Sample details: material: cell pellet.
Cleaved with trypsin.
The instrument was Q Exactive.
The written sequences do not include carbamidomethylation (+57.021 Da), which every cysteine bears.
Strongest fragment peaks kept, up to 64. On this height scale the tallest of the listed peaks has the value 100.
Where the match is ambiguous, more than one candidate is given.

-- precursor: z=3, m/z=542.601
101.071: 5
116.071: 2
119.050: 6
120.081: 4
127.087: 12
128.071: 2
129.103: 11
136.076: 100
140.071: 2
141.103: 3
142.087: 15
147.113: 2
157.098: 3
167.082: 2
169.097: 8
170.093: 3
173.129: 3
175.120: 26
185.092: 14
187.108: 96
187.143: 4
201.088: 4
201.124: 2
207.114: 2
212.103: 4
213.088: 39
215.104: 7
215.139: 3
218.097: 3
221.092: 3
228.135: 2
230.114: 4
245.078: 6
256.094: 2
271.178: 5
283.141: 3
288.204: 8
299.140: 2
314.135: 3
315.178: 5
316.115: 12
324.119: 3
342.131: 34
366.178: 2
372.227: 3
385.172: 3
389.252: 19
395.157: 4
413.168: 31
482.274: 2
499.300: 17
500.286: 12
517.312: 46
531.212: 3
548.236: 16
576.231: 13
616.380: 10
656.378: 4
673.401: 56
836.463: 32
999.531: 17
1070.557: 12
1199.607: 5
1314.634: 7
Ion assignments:
101.071: Imm-Q
129.103: internal-GV-CO
136.076: Imm-Y
157.098: internal-GV
175.120: y1+
185.092: internal-PD-CO
187.108: a2+
187.143: internal-TL-CO
201.088: internal-EA
212.103: internal-QT-H2O
213.088: internal-PD
215.104: b2+
215.139: internal-TL
221.092: internal-YG
228.135: internal-VQ
230.114: internal-QT
245.078: internal-DE
271.178: y2-NH3+
288.204: y2+
316.115: internal-DEA
324.119: internal-PDE-H2O
342.131: internal-PDE
372.227: y3-NH3+
389.252: y3+
413.168: internal-PDEA
499.300: y4-H2O+
500.286: y4-NH3+
517.312: y4+
576.231: internal-PDEAY
616.380: y5+
656.378: y6-NH3+
673.401: y6+
836.463: y7+
999.531: y8+
1070.557: y9+
1199.607: y10+
1314.634: y11+
Best candidate: DVPDEAYYGVQTLR
Assignment confidence: 0.99
Formula: C72H108N18O25; Matched intensity: 85%; Bonds covered: 12 of 13; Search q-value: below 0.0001; Protein match: Aspartate ammonia-lyase (HMPREF9195_00168, A0AA87NP35); Observed mass: 1624.781 Da; Order taken from the database: D1-V2